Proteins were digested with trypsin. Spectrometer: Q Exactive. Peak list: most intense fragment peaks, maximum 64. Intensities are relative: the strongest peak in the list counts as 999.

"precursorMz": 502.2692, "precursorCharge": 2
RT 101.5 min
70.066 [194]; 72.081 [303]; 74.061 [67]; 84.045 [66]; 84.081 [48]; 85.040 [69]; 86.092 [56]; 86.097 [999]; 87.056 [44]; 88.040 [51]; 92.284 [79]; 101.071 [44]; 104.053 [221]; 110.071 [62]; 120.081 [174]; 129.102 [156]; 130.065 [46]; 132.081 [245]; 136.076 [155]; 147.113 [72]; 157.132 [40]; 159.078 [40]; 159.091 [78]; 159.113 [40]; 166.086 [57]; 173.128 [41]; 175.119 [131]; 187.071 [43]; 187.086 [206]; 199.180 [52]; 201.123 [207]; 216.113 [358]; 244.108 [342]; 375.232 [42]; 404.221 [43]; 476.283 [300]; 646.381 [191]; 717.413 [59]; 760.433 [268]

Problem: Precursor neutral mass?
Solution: Mass (neutral) 1002.524 Da, computed as (m/z − 1.00728) × 2.

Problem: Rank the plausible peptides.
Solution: {"GWNGITISR": "98%"}

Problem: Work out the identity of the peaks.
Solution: Imm-T at 74.061 | Imm-L/I at 86.097 | Imm-N at 87.056 | Imm-W at 159.091 | int IS-CO at 173.128 | y1 at 175.119 | int IS at 201.123 | a2 at 216.113 | b2 at 244.108 | y3 at 375.232 | y4 at 476.283 | y6 at 646.381 | y7 at 760.433

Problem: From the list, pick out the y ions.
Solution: y1, y3, y4, y6 and y7.

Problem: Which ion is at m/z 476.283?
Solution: It is y4 at m/z 476.283: the last 4 residues (TISR), charge 1+.

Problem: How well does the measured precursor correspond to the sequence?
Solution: Against the calculated m/z of 502.2696, the error is -0.8 ppm.